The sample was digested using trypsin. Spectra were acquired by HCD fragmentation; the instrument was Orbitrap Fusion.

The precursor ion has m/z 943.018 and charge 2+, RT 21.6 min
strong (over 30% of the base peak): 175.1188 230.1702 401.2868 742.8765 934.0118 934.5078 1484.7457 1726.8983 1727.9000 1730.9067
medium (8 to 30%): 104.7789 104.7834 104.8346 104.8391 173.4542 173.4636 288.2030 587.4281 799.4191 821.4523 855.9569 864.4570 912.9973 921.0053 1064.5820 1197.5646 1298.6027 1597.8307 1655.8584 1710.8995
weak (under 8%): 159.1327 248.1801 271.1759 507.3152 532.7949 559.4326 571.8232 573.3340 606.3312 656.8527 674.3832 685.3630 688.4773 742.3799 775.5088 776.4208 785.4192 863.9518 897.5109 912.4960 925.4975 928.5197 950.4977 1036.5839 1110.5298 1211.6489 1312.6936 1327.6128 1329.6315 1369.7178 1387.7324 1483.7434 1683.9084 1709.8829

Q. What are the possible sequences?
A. [TMT6plex]-K[TMT6plex]TSC[Carbamidomethyl]EFTGDILR [0.99]

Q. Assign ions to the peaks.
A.
  175.12 y1+
  230.17 tag ion
  271.18 y2-NH3+
  288.20 y2+
  401.29 y3+
  559.43 a1+
  573.33 y5+
  587.43 b1+
  606.33 b6++
  656.85 b7++
  674.38 y6+
  685.36 b8++
  688.48 b2+
  742.88 b9++
  775.51 b3+
  799.42 b10++
  821.45 y7+
  855.96 b11++
  934.01 precursor-H2O++
  934.51 precursor-NH3++
  950.50 y8+
  1036.58 a5+
  1064.58 b5+
  1110.53 y9+
  1197.56 y10+
  1211.65 b6+
  1298.60 y11+
  1312.69 b7+
  1369.72 b8+
  1484.75 b9+
  1597.83 b10+
  1710.90 b11+

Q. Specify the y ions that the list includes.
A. y1, y2, y3, y5, y6, y7, y8, y9, y10 and y11.

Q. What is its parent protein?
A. V-type proton ATPase subunit B, brain isoform (ATP6V1B2, P21281), residues 109 to 120.

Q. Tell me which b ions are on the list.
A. b1, b2, b3, b5, b6, b7, b8, b9, b10 and b11.

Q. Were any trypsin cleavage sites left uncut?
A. 1, namely after K1.